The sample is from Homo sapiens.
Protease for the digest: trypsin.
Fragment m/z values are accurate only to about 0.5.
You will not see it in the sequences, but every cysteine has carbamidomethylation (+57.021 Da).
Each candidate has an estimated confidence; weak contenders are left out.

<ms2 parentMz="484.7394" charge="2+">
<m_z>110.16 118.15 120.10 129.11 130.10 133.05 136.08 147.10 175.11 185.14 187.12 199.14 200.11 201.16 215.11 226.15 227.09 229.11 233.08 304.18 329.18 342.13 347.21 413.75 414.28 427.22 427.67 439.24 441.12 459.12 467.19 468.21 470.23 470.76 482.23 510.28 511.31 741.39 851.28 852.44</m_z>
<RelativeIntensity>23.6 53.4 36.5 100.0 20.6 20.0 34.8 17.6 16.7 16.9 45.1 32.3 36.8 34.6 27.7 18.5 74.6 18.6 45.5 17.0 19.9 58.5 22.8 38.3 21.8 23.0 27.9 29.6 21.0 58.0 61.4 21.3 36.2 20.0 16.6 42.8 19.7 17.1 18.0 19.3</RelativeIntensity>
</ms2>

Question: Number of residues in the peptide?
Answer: It has 8 residues.

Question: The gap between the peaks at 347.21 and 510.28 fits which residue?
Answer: The gap comes to 163.07. The residue that fits is tyrosine (Y), residue mass 163.06.

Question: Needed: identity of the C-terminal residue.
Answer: Residue: valine (V).

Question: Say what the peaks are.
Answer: 118.15 [y1]; 233.08 [y2]; 459.12 [y4]; 200.11 [b2]; 347.21 [b3]; 510.28 [b4]; 304.18 [b5²⁺]; 851.28 [b7]; 215.11 [y2-H2O]; 329.18 [b3-H2O]; 482.23 [a4]; 120.10 [imm F]; 136.08 [imm Y]; 511.31 [b4 isotope]

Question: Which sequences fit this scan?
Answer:
  AKFYPEDV (confidence 0.99)

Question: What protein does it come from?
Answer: Moesin (MSN, P26038), residues 82 to 89; the same sequence is also encoded elsewhere (other genes: 1).

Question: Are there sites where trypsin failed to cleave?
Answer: Number missed: 1, directly after K2.

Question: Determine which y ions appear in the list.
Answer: y1, y2 and y4.